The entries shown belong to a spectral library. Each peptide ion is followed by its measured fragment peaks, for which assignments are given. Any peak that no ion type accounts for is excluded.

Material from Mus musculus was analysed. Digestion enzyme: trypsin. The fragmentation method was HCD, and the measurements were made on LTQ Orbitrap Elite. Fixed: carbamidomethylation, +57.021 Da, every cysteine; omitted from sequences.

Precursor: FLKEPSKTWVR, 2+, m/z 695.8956
120.081 13 immonium F
175.119 17 y1
233.165 24 a2
240.134 12 int(KE-18)
242.185 5 int(LK)
258.143 4 int(KE)
261.160 4 b2
371.231 2 int(LKE)
389.256 4 b3
437.252 7 y7^2+
492.768 4 y8-18^2+
500.288 6 b4-18
518.297 24 b4
557.309 2 y9-17^2+
561.313 5 y4
565.820 13 y9^2+
622.358 6 y10^2+
686.888 9 parent-18^2+
776.443 7 y6
856.470 5 y7-17
873.494 100 y7
1002.536 30 y8
1130.631 19 y9
ID confidence: 99%

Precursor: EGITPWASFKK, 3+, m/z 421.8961
120.081 20 immonium F
129.102 48 y1-18
130.086 11 y1-17
143.118 15 int(GI-28)
147.113 24 y1
159.092 20 immonium W
169.061 10 b2-18
171.113 13 int(GI)
187.144 10 int(IT-28)
197.129 6 int(IT-18)
199.108 6 int(TP)
215.139 12 int(IT)
256.145 19 int(PW-28)
275.208 8 y2
276.171 10 int(FK)
282.146 10 b3-18
284.139 19 int(PW)
355.179 5 int(PWA)
383.193 28 b4-18
383.716 6 y6^2+
432.243 100 y7^2+
482.768 25 y8^2+
509.309 18 y4
562.335 5 y5-18
580.346 44 y5
766.426 35 y6
863.480 8 y7
ID confidence: 99%